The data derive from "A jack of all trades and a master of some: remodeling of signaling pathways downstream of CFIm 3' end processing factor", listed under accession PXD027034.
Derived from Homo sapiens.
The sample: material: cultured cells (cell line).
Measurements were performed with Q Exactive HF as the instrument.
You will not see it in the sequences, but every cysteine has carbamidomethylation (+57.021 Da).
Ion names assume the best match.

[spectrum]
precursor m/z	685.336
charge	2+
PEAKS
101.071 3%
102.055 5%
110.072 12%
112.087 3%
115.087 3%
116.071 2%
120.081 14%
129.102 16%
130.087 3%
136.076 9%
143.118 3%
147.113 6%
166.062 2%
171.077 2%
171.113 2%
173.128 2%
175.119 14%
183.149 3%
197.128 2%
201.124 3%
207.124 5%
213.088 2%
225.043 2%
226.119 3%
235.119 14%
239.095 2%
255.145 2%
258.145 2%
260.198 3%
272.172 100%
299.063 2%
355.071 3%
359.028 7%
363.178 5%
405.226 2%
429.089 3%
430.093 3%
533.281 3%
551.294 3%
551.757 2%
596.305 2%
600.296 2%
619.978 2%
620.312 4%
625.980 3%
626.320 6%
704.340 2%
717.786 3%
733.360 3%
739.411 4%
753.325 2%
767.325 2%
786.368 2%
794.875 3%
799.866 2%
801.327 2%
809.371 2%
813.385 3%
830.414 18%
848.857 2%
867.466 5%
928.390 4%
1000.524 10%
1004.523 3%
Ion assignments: y1 175.12, y2 272.17, y9++ 551.76, b2 171.11, b4 405.23, b5 533.28, y2-NH3 255.15, y6-H3PO4 626.32, y7-H3PO4 739.41, y8-H3PO4 867.47, y9-H3PO4 1004.52, y10-H3PO4++ 551.29, b10-H3PO4 1000.52, a2 143.12, int. PH-CO 207.12, int. DP 213.09, int. PH 235.12, int. PHQ 363.18, imm. Q 101.07, imm. H 110.07, imm. R-NH3 112.09
First choice: GLPHQLS[Phospho]GLDPR, secure
Modified residues: phosphorylation on S7
Molecular formula: C56H93N18O20P
Calculated mass: 1368.6551 Da
Matched intensity: 55%
Backbone bonds with an ion: 6 of 11
Protein match: Transcription factor AP-2-alpha (TFAP2A, P05549)
Position in protein: 113-124
Neutral mass: 1368.657 Da